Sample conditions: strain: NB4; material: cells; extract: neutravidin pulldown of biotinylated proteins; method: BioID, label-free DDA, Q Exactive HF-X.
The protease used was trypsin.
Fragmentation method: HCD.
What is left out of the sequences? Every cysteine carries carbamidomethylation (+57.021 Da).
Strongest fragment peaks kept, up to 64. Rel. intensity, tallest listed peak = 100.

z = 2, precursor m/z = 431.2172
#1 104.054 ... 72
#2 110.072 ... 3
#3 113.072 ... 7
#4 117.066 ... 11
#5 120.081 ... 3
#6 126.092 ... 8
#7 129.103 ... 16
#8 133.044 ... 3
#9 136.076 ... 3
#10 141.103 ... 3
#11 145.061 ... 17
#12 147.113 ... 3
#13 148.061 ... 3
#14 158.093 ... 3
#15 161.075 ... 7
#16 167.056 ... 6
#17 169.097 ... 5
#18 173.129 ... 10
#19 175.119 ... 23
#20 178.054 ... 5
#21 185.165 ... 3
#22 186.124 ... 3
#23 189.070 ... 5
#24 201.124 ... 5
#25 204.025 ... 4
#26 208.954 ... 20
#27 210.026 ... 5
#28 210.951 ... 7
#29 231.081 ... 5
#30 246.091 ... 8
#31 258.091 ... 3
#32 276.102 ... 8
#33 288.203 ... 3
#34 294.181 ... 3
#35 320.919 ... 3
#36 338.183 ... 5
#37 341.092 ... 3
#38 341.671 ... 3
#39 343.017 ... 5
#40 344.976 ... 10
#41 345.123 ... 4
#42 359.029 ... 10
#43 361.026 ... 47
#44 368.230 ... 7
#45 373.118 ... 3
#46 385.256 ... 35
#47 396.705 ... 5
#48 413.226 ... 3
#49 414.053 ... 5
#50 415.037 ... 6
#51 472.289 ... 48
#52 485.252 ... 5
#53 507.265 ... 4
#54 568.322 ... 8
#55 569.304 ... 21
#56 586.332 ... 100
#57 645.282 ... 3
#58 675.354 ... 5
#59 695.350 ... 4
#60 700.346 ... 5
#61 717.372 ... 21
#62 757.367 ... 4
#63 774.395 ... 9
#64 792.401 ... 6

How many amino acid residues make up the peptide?
Length: 8 residues.

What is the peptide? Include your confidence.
{"SGMNSPLR": "99%"}

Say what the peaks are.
{"y_1": 175.119, "y_2": 288.203, "y_3": 385.256, "y_4": 472.289, "y_5": 586.332, "y_6": 717.372, "y_7": 774.395, "b_2": 145.061, "b_3": 276.102, "y_1-NH3": 158.093, "y_3-NH3": 368.230, "y_5-H2O": 568.322, "y_5-NH3": 569.304, "y_6-NH3": 700.346, "y_7-NH3": 757.367, "b_3-H2O": 258.091, "b_4-NH3": 373.118, "a_2": 117.066, "internal GM-CO": 161.075, "internal GM": 189.070, "internal MN": 246.091, "immonium M": 104.054}

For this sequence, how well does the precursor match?
With a calculated m/z of 431.2160, the error comes to +2.8 ppm.

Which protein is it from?
Zinc finger protein 148 (ZNF148, Q9UQR1), residues 661 to 668.